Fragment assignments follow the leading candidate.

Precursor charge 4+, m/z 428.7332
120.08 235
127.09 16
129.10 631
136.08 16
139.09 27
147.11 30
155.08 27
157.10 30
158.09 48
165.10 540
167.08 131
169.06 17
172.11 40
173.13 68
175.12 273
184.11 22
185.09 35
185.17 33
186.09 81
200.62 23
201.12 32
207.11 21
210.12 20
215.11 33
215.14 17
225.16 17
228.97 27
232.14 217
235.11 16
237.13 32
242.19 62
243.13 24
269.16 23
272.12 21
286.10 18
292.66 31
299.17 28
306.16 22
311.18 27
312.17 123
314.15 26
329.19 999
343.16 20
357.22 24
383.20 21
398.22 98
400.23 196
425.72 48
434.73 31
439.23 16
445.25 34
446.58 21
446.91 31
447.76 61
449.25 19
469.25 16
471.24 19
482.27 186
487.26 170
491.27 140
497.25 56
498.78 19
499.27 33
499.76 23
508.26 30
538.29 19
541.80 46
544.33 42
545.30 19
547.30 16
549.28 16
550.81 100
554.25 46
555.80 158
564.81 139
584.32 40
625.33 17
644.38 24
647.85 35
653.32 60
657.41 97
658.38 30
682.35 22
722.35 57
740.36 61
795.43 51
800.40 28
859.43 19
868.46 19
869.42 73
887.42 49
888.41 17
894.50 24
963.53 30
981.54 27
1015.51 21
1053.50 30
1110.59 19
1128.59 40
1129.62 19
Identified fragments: 175.12 y1 +R | 232.14 y2 +G | 329.19 y3 +P | 165.10 y3++ | 400.23 y4 +A | 200.62 y4++ | 487.26 y5 +S | 584.32 y6 +P | 292.66 y6++ | 242.19 b2 +LK | 357.22 b3 +D | 545.30 b5 +ST | 658.38 b6 +I | 795.43 b7 +H | 398.22 b7++ | 894.50 b8 +V | 447.76 b8++ | 981.54 b9 +S | 491.27 b9++ | 564.81 b10++ +F | 158.09 y1-NH3 | 215.11 y2-NH3 | 311.18 y3-H2O | 312.17 y3-NH3 | 383.20 y4-NH3 | 469.25 y5-H2O | 800.40 y8-H2O | 225.16 b2-NH3 | 963.53 b9-H2O | 482.27 b9-H2O++ | 1110.59 b10-H2O | 555.80 b10-H2O++ | 647.85 b12-H2O++ | 127.09 PG-CO internal | 155.08 PG internal | 157.10 PS-CO internal | 167.08 PS-H2O internal | 185.09 PS internal | 207.11 SF-CO internal | 215.14 TI internal | 235.11 SF internal | 237.13 HV internal | 471.24 HVSF internal | 120.08 immonium F
Peptide: LKDSTIHVSFPSAPGR, probability 98%
Chemical formula: C76H122N22O23 | Calculated mass: 1710.9053 Da | Bond coverage: 13 of 15 | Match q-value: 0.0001 | Observed mass: 1710.904 Da | Residues whose order the peaks leave open: L1-K2, S4-T5

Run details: Experimental condition: organism: Metallosphaera javensis; material: whole cells; treatment: none (host monoculture). The proteins had been digested by trypsin. Peptides were fragmented with HCD and the spectra were recorded on Orbitrap Exploris 480.